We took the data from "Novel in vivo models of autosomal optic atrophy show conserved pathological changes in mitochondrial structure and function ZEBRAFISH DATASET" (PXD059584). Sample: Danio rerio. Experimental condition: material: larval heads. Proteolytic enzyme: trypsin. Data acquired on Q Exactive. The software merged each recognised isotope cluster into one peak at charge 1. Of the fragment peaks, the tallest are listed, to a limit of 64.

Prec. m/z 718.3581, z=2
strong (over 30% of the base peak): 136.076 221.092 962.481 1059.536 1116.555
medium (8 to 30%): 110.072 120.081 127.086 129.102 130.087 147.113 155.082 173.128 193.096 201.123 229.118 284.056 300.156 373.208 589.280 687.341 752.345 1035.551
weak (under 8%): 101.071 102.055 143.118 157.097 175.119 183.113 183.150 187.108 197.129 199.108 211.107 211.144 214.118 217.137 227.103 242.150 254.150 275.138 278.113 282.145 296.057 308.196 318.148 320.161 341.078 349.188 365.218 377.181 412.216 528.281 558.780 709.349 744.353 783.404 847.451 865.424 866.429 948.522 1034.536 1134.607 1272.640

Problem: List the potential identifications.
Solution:
1) YGVGPPLYSEPEK: 99%

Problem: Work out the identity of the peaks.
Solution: {"y_9": 1059.536, "y_10": 1116.555, "y_8": 962.481, "b_2": 221.092, "imm(Y)": 136.076, "y_3": 373.208, "y_1-18": 129.102, "int GP": 155.082, "int GP-28": 127.086, "y_6": 752.345, "y_1": 147.113, "y_5": 589.280, "y_1-17": 130.087, "a_2": 193.096, "imm(E)": 102.055, "int EP": 227.103, "b_4": 377.181, "int PL-28": 183.150, "int GV": 157.097, "a_4": 349.188, "int GPPL": 365.218, "precursor-18^2": 709.349, "int GVG": 214.118, "int PL": 211.144, "y_7+i": 866.429, "y_7": 865.424, "int VGP": 254.150, "y_10^2": 558.780, "int PPL": 308.196, "y_12": 1272.640, "int EP-28": 199.108, "b_3": 320.161}

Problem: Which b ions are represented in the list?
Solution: b2, b3 and b4.

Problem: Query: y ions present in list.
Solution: y1, y3, y5, y6, y7, y8, y9, y10 and y12.